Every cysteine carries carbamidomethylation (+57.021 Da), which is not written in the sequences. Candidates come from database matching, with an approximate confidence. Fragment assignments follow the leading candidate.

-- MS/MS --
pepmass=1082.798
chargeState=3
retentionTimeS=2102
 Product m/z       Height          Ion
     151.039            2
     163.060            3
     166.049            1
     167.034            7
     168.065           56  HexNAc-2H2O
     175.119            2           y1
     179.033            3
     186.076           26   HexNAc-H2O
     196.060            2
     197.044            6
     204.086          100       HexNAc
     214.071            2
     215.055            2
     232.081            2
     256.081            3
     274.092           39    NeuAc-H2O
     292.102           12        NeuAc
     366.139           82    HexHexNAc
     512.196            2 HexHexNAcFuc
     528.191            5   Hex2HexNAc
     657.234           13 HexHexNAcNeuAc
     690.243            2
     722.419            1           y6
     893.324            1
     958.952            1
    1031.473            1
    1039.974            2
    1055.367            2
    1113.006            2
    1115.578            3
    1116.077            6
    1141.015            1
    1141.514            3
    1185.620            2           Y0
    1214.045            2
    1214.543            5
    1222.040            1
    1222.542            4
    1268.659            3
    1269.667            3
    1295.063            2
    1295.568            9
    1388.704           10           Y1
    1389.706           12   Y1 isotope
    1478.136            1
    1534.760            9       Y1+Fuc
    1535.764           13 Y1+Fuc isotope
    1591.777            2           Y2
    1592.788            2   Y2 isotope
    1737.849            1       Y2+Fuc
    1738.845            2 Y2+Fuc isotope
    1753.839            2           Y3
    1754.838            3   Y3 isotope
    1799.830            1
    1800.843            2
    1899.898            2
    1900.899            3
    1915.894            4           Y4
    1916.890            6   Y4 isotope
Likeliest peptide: SYN[Glycan:HexNAc4Hex5Fuc1NeuAc1]VTSVLFR picked at isotope +1
Confidence: 0.90
Also possible: none
Modified residues: an N-glycan of composition HexNAc4Hex5Fuc1NeuAc1 on N3 | Formula: C133H213N19O73 | Calculated monoisotopic mass: 3244.3539 Da | Bond coverage: 2 of 9 | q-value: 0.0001 | Neutral mass: 3245.372 Da (M+1 peak)

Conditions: Peptides were produced with trypsin as the protease. Precursor fragmentation: HCD.